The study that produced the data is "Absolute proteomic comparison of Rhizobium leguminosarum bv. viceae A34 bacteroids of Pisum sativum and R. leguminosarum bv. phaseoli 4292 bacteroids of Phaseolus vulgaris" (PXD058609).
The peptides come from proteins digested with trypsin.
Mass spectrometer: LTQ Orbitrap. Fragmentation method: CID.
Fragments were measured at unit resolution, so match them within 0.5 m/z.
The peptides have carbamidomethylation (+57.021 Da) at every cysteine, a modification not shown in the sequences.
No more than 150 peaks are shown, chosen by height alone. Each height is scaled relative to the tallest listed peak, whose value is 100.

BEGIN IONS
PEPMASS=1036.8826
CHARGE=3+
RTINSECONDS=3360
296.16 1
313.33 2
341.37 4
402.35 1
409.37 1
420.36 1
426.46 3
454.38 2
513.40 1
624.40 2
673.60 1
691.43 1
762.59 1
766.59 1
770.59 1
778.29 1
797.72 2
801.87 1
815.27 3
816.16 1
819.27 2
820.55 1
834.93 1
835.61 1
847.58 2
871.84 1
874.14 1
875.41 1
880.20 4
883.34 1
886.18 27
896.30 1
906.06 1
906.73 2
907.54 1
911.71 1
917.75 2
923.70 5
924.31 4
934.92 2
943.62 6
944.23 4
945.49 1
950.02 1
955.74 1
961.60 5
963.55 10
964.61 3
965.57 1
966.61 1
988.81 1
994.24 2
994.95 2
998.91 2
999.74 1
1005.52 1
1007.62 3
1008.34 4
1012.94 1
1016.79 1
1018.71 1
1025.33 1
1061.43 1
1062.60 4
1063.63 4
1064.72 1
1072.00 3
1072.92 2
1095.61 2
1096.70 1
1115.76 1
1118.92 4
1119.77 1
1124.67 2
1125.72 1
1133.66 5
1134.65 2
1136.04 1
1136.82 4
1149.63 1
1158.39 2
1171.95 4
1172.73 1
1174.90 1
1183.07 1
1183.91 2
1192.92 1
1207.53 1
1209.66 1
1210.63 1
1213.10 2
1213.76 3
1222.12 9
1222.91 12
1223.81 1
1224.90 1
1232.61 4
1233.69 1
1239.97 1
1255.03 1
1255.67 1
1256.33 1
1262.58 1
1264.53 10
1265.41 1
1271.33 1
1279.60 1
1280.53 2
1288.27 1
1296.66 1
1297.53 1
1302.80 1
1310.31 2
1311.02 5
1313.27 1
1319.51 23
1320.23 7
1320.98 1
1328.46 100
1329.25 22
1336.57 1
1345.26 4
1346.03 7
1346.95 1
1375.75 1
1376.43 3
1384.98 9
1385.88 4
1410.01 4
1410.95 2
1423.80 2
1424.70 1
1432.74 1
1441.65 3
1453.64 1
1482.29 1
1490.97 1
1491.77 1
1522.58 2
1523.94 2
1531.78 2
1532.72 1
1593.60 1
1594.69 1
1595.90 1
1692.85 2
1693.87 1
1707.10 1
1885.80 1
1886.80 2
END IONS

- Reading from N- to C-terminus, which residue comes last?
  K, lysine.

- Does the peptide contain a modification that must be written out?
  None.

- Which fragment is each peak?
  y10 963.55, y11 +V 1062.60, y12 +A 1133.66, y13 +V 1232.61, y19 2+ 943.62, y20 2+ +K 1007.62, y21 2+ +E 1072.00, y23 2+ +AK 1171.95, y24 2+ +T 1222.12, y24 3+ 815.27, y26 2+ +PD 1328.46, y27 2+ +I 1384.98, y27 3+ 923.70, y28 2+ +I 1441.65, y28 3+ 961.60, b4 341.37, b27 2+ 1345.26, b28 2+ +E 1410.01, y26-H2O 2+ 1319.51, a5 426.46, y26 3+ or y18-H2O 2+ 886.18, y10 13C 964.61, y11 13C 1063.63, y12 13C 1134.65, y13 13C 1233.69

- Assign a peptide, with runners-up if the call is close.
  GGIIIPDTAKEKPQEGEIVAVGSGARDESGK
Certainty: firm, 99%